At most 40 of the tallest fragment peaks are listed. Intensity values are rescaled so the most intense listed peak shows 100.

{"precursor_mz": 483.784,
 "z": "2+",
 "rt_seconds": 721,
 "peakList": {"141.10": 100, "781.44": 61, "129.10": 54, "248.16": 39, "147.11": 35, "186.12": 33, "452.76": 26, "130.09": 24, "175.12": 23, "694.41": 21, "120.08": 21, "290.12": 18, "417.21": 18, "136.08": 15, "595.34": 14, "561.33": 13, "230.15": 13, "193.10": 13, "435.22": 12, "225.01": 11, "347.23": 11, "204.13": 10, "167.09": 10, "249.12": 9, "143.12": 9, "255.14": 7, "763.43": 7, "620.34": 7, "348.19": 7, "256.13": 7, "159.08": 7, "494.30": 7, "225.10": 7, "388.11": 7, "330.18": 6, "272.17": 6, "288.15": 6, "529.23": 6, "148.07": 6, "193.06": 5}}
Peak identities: 120.08 -> imm(F), 129.10 -> y1-H2O+, 130.09 -> y1-NH3+, 147.11 -> y1+, 186.12 -> b1+, 230.15 -> y2-H2O+, 248.16 -> y2+, 249.12 -> int TF, 255.14 -> b2-H2O+, 256.13 -> b2-NH3+, 288.15 -> int SVT, 330.18 -> int VTF-H2O, 347.23 -> y3+, 348.19 -> int VTF, 435.22 -> int SVTF, 494.30 -> y4+, 595.34 -> y5+, 620.34 -> b5+, 694.41 -> y6+, 763.43 -> y7-H2O+, 781.44 -> y7+
Proposed peptides: {"(+57.02)-KSVTFVTK": "90%"}
Modified residues: carbamidomethylation on the N-terminus; Share of listed intensity explained: 57%; Cleavages seen: 7 of 7

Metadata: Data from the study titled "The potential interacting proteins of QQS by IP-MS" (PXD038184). The sample was prepared from Arabidopsis thaliana. Conditions of this sample: material: anthers; time: flower stage 12-15; extract: immunoprecipitate. Peptides were produced with trypsin as the protease. Acquisition: HCD on LTQ.